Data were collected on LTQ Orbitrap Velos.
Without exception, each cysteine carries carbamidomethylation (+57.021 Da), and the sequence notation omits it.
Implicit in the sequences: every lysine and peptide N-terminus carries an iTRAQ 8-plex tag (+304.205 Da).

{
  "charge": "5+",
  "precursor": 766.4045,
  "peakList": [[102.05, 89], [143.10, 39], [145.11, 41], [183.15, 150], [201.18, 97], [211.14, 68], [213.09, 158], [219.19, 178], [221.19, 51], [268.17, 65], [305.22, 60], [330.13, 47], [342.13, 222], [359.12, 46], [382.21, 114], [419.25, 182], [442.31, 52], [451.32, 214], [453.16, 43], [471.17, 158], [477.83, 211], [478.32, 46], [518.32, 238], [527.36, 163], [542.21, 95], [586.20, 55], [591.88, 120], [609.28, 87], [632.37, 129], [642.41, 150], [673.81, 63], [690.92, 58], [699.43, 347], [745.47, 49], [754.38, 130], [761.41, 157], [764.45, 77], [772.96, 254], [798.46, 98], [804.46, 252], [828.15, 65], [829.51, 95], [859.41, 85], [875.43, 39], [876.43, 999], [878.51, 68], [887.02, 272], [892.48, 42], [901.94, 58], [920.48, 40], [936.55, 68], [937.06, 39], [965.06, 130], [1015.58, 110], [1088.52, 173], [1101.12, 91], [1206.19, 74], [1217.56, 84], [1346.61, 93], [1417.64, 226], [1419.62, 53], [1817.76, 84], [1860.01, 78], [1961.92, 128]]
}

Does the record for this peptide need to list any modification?
No, none.

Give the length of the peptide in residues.
It contains 27 residues.

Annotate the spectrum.
451.32: y1 +K | 442.31: y2^2 +K | 477.83: y3^2 +A | 527.36: y4^2 +V | 591.88: y5^2 +E | 642.41: y6^2 +T | 699.43: y7^2 +N | 772.96: y8^2 +F | 829.51: y9^2 +L | 887.02: y10^2 +D | 936.55: y11^2 +V | 965.06: y12^2 +G | 1101.12: y15^2 +GNT | 1206.19: y17^2 +PL | 804.46: y17^3 | 828.15: y18^3 +A | 419.25: b1 +N | 518.32: b2 +V | 632.37: b3 +N | 761.41: b4 +E | 876.43: b5 +D | 1088.52: b7 +PD | 1217.56: b8 +E | 1346.61: b9 +E | 1417.64: b10 +A | 690.92: y7-NH3^2 | 764.45: y8-NH3^2 | 878.51: y10-NH3^2 | 859.41: b5-NH3 | 183.15: int PL-CO | 211.14: int PL | 213.09: int DP | 268.17: int PLG | 330.13: int EEA | 342.13: int EDP | 359.12: int NED | 382.21: int PLGN | 471.17: int PDEE | 542.21: int PDEEA | 102.05: immonium E | 305.22: whole tag | 478.32: y3^2+i | 937.06: y11^2+i

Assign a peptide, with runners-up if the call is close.
NVNEDPDEEAPLGNTGVDLFNTEVAKK
Probability: 99%

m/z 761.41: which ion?
The ion at m/z 761.41 is b4, corresponding to the first 4 residues (NVNE), charge 1+.